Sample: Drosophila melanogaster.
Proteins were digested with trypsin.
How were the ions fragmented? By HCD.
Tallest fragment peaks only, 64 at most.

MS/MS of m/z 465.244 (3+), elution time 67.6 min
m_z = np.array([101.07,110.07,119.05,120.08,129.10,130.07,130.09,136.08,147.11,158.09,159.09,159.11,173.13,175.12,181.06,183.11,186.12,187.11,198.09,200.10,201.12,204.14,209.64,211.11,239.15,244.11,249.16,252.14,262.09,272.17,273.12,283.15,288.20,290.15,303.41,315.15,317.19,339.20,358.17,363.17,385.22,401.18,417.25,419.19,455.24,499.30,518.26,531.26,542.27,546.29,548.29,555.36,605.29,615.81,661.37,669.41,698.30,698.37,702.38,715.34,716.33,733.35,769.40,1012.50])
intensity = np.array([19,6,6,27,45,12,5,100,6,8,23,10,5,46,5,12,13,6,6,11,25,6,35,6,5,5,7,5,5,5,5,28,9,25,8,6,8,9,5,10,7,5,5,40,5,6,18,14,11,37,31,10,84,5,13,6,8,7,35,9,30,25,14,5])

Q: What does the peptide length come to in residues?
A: Residues: 12.

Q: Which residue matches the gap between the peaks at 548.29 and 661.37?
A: Spacing 113.08 -> leucine or isoleucine (L/I), residue mass 113.08.

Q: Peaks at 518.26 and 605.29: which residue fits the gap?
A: The gap amounts to 87.03; the matching residue is serine (S) at residue mass 87.03.

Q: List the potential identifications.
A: GKAQYLQSVEDR
Assignment confidence: 0.99

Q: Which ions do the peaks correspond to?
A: 101.07 = Q immonium; 136.08 = Y immonium; 158.09 = y1-NH3; 159.11 = int. SV-CO; 175.12 = y1; 186.12 = b2; 187.11 = int. SV; 200.10 = int. AQ; 239.15 = b3-H2O; 273.12 = y2-NH3; 290.15 = y2; 358.17 = y6-H2O(2+); 363.17 = int. AQY; 385.22 = b4; 401.18 = y3-H2O; 419.19 = y3; 518.26 = y4; 531.26 = b5-NH3; 548.29 = b5; 605.29 = y5; 661.37 = b6; 715.34 = y6-H2O; 716.33 = y6-NH3; 733.35 = y6

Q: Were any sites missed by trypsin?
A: The count is 1, after K2.

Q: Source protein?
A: Succinate dehydrogenase [ubiquinone] iron-sulfur subunit, mitochondrial (SdhB, P21914), residues 175 to 186.